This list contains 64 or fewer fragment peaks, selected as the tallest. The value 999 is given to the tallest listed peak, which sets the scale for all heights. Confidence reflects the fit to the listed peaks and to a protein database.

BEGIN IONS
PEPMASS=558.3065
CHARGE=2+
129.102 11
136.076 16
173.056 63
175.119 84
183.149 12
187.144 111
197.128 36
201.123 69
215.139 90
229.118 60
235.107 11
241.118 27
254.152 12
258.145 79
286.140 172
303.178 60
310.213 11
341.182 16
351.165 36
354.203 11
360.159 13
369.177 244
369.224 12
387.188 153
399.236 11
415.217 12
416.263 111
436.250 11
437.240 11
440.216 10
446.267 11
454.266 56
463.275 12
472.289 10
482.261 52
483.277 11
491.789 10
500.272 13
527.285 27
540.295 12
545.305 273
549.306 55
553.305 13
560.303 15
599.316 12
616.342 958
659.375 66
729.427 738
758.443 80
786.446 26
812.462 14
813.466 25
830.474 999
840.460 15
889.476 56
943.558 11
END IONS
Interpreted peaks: 175.119 (y1+ +R), 303.178 (y2+ +Q), 416.263 (y3+ +I), 545.305 (y4+ +E), 616.342 (y5+ +A), 729.427 (y6+ +L), 830.474 (y7+ +T), 943.558 (y8+ +L), 173.056 (b2+ +DG), 286.140 (b3+ +L), 387.188 (b4+ +T), 500.272 (b5+ +L), 399.236 (y3-NH3+), 599.316 (y5-NH3+), 812.462 (y7-H2O+), 463.275 (y8-H2O++), 491.789 (y9-H2O++), 369.177 (b4-H2O+), 482.261 (b5-H2O+), 258.145 (a3+), 549.306 (precursor-H2O++), 187.144 (internal-LT-CO), 197.128 (internal-LT-H2O), 215.139 (internal-LT), 415.217 (internal-TLAE)
Peptide call: DGLTLAEIQR
ID confidence: 99%
Close rivals: none in contention
Mods: none
Precursor mass error: +0.2 ppm
Share of listed intensity explained: 85%
Backbone bonds with an ion: 8 of 9
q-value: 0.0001
Neutral mass: 1114.598 Da
Residues whose order the peaks leave open: D1-G2

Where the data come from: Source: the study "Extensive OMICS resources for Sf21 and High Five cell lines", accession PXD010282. The study covers Spodoptera frugiperda and Trichoplusia ni. Sample conditions: strain: High Five; material: cells; extract: tryptic peptides, high pH reversed-phase prefractionated; method: MaxQuant Andromeda peak list, HCD FTMS. Proteins were digested with trypsin. The peak lists were processed by MaxQuant, which moves fragments of known charge to their 1+ m/z.